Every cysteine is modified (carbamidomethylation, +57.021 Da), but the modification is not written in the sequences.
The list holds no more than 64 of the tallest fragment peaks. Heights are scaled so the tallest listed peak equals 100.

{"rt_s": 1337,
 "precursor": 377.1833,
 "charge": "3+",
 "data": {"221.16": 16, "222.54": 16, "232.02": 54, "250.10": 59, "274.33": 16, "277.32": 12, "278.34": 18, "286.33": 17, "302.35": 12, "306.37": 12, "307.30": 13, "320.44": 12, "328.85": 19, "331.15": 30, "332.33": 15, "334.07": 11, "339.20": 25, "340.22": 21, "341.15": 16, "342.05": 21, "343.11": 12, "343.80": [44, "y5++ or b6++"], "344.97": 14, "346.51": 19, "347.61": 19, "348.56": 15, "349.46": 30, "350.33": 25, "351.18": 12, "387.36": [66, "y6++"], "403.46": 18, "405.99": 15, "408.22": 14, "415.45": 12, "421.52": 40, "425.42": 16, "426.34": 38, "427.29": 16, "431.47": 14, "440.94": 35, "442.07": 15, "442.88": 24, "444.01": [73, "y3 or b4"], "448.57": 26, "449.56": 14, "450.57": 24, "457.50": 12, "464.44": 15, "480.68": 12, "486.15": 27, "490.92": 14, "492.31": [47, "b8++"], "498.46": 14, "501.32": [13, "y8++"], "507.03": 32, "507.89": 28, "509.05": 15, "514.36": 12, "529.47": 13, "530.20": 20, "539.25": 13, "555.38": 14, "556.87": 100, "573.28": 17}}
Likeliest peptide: QDLSLEHCK
Reliability: secure
Modifications: only the fixed ones | Formula: C46H76N14O17S | Monoisotopic mass: 1128.5234 Da | Error: +4.2 ppm | Intensity explained: 16% | Backbone bonds with an ion: 3 of 8 | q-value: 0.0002 | From protein: Limpet, isoform P (Lmpt, M9PFX9) | Location: 149-157

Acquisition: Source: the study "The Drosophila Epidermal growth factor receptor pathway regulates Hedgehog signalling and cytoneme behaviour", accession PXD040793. This sample is of Drosophila melanogaster origin. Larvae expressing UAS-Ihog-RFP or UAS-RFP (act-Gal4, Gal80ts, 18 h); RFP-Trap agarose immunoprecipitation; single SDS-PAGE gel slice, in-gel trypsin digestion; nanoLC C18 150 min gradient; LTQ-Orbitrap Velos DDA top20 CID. Sample conditions: material: whole larvae; genotype: act-Gal4, Gal80ts > UAS-Ihog-RFP; treatment: RFP-Trap pull-down of Ihog-RFP; time: 18 h transgene expression; extract: RFP-Trap immunoprecipitate. Proteins were subjected to digestion with trypsin. Acquired on LTQ Orbitrap Velos with CID. Fragment masses are of low resolution, good to about 0.5 m/z.